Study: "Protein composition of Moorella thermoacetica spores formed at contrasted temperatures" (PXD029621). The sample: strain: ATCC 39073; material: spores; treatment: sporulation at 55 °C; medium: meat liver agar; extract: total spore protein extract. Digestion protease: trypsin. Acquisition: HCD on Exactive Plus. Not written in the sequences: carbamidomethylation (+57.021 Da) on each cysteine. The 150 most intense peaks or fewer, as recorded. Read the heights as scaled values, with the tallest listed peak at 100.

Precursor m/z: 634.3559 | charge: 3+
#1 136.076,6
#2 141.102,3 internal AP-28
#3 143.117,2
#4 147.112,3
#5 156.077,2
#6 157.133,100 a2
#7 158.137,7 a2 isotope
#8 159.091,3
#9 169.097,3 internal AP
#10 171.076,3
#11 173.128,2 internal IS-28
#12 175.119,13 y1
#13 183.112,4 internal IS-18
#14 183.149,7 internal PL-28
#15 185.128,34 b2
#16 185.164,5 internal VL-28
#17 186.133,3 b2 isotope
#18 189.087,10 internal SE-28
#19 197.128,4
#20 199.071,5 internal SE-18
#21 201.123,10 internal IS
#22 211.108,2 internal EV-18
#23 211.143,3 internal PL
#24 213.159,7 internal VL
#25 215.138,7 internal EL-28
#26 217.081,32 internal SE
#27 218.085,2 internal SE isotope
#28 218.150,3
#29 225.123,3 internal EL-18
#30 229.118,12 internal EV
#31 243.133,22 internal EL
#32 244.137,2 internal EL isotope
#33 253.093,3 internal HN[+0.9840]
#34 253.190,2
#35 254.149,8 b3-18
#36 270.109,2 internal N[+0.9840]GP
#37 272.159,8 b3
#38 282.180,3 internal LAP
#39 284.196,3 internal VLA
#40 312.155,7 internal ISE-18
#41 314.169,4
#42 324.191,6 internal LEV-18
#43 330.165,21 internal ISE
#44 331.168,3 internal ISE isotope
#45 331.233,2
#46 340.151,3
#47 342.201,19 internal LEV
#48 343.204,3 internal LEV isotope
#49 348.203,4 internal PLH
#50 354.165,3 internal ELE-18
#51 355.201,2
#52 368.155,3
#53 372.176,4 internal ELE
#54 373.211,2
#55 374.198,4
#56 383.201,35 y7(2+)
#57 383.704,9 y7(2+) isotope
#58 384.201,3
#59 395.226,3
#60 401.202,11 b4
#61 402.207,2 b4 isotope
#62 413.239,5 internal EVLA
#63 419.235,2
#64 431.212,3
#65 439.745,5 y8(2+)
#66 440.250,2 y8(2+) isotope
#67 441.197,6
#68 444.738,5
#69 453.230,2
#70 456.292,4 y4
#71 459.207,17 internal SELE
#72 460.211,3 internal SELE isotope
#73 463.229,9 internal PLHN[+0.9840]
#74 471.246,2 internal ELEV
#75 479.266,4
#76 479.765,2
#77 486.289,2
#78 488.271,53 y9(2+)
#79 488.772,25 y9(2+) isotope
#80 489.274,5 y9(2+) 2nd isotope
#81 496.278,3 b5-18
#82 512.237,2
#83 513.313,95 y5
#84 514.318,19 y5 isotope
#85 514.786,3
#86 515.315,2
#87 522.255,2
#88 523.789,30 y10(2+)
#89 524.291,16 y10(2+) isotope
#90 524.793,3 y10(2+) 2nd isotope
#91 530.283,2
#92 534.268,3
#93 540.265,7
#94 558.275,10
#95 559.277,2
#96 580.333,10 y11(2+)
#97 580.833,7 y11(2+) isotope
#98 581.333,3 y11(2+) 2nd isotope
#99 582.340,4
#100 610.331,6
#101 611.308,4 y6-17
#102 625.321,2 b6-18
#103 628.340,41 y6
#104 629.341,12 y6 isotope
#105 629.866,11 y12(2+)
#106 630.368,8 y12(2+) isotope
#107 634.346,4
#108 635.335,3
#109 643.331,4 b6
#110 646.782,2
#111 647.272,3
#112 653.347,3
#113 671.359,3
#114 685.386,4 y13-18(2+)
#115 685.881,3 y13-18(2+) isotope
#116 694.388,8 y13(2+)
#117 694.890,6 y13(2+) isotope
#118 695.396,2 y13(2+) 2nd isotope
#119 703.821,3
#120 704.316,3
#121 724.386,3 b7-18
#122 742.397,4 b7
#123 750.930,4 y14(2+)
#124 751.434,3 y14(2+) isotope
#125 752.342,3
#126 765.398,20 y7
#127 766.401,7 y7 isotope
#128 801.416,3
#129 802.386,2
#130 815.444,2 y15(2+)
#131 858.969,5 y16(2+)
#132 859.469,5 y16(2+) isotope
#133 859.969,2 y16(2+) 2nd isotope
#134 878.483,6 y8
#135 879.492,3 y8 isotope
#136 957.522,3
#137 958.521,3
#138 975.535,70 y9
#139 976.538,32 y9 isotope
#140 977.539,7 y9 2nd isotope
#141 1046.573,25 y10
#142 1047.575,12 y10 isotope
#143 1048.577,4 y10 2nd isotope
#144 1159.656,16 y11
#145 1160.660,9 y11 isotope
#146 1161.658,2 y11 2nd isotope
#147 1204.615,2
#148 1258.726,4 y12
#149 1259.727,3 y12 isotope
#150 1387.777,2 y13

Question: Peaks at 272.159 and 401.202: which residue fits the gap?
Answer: That is a gap of 129.043, so it matches glutamate (E) (residue mass 129.043).

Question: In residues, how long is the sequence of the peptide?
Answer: Length: 18 residues.

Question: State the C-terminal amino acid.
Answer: That is arginine (R).

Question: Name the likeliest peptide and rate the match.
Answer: {"AISELEVLAPLHN[+0.9840]GPALR": "high"}

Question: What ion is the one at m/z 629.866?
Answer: m/z 629.866 is due to y12(2+), that is, the last 12 residues (VLAPLHNGPALR), charge 2+.

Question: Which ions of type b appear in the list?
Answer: b2, b3, b4, b6 and b7.